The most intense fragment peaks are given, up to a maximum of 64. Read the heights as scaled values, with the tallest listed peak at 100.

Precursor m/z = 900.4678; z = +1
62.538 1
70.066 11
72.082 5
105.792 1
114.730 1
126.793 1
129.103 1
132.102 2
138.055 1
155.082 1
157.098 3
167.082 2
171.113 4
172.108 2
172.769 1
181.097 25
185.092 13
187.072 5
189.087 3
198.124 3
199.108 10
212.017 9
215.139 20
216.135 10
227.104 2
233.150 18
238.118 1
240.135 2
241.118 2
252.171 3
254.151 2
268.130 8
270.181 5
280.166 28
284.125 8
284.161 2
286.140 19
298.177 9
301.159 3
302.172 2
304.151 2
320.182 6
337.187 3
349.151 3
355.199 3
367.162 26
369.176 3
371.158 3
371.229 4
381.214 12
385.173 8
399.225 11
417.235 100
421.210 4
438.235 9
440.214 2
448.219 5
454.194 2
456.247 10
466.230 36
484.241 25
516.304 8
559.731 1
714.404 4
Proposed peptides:
- GEPTVPSTL (99%)
Chemical formula: C39H65N9O15 | Intensity explained: 80% | Bonds covered: 7 of 8 | From protein: Hydroxyacylglutathione hydrolase, mitochondrial (HAGH, Q16775) | Residues the ladder does not order: G1-E2
Ions assigned: y1 132.102, y2 233.150, y3 320.182, y4 417.235, y5 516.304, y7 714.404, b2 187.072, b3 284.125, b4 385.173, b5 484.241, y2-H2O 215.139, y3-H2O 302.172, y4-H2O 399.225, b4-H2O 367.162, b5-H2O 466.230, a5 456.247, internal PS-CO 157.098, internal PS-H2O 167.082, internal PT-CO 171.113, internal PT-H2O 181.097, internal PS 185.092, internal ST 189.087, internal PT 199.108, internal EP 227.104, internal PST-H2O 268.130, internal PTV-H2O 280.166, internal VPS 284.161, internal PST 286.140, internal PTV 298.177, immonium P 70.066, immonium V 72.082

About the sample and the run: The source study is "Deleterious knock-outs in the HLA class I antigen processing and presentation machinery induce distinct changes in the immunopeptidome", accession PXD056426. This one is from Homo sapiens. Recorded for this sample: strain: HAP1; material: cultured cells; extract: HLA class I immunopeptides (W6/32 immunoprecipitation). Take into account that no protease digestion was applied to these peptides. Precursors were fragmented using HCD; instrument: Q Exactive HF.